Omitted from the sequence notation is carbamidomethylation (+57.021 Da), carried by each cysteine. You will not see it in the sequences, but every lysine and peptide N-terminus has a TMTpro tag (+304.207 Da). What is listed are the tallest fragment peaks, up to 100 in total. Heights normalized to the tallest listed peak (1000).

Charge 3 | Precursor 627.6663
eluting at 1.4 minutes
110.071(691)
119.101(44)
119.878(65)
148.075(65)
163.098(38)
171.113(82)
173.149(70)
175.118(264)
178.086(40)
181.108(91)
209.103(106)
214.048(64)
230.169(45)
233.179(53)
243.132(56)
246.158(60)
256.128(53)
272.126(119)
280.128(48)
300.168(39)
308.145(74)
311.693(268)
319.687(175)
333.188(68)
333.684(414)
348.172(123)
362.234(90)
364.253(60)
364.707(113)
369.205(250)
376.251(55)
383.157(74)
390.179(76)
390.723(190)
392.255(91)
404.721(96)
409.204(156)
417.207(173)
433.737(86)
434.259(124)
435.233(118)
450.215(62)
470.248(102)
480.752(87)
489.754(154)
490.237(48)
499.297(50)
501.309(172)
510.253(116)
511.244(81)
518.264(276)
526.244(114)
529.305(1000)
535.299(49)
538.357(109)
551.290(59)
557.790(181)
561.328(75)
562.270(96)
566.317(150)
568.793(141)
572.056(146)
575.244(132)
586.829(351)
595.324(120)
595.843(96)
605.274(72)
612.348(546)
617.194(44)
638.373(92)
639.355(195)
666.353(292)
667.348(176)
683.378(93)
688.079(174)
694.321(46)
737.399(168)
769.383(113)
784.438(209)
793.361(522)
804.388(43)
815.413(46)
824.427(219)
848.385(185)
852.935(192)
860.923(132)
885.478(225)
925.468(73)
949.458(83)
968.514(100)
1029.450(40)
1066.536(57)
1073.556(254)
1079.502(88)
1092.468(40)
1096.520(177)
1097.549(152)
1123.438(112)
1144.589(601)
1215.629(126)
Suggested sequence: SHHAASTTTAPTPAAR
How sure: confident
PTMs: only the fixed ones
Calculated mass: 1879.9825 Da
Bonds covered: 10 of 15
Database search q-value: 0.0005
Precursor neutral mass: 1879.977 Da
Residues the ladder does not order: S1-H2, S6-T7, P11-A14
Assignments: y1 +R 175.118, y2 +A 246.158, y6 612.348, y7 +A 683.378, y8 +T 784.438, y9 +T 885.478, y11 +ST 1073.556, y12 +A 1144.589, y13 +A 1215.629, b2 +SH 529.305, b3 +H 666.353, b3++ 333.684, b4 +A 737.399, b4++ 369.205, b5++ +A 404.721, b8 +STT 1097.549, y3-NH3 300.168, y6-NH3 595.324, y7-H2O++ 333.188, y10-H2O 968.514, b7-H2O++ 489.754, a1 364.253, a2 501.309, a3 638.373, int(HA-CO) 181.108, int(HA) 209.103, imm(H) 110.071

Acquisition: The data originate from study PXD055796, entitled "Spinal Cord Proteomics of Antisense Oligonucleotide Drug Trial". The sample is from Homo sapiens. Recorded for this sample: run type: fraction series; material: spinal cord tissue; extract: high-pH reversed-phase peptide fraction; fraction: 60. Proteins were subjected to digestion with trypsin. Mass spectrometer Orbitrap Astral, fragmentation HCD.